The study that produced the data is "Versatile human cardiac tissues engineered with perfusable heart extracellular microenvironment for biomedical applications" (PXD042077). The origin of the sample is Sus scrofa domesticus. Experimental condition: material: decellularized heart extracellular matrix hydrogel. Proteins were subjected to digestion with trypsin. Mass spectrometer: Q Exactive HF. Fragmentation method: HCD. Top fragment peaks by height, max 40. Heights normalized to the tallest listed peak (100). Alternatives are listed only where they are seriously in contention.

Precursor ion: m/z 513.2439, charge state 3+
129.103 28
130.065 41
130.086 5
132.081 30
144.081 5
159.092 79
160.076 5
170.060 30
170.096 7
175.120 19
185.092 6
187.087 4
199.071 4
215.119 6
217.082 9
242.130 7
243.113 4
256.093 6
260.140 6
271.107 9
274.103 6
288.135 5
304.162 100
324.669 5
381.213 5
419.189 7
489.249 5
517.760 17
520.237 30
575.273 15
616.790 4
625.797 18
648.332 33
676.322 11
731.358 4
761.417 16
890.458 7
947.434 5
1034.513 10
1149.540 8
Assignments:
m/z 159.092: imm W
m/z 175.120: y1
m/z 199.071: int TD-18
m/z 217.082: int TD
m/z 256.093: int TDG-18
m/z 260.140: a2
m/z 274.103: int TDG
m/z 288.135: b2
m/z 304.162: y2
m/z 324.669: y5^2
m/z 381.213: y6^2
m/z 419.189: y3
m/z 489.249: y8^2
m/z 517.760: y9^2
m/z 520.237: y4
m/z 575.273: y10^2
m/z 616.790: y11-18^2
m/z 625.797: y11^2
m/z 648.332: y5
m/z 676.322: y12^2
m/z 761.417: y6
m/z 890.458: y7
m/z 1034.513: y9
m/z 1149.540: y10
Top hit: WTTDGSEIKTDER, 99%
Mods: none
Precursor error: +2.8 ppm
Share of listed intensity explained: 68%
Cleavages seen: 12 of 12
Precursor neutral mass: 1536.710 Da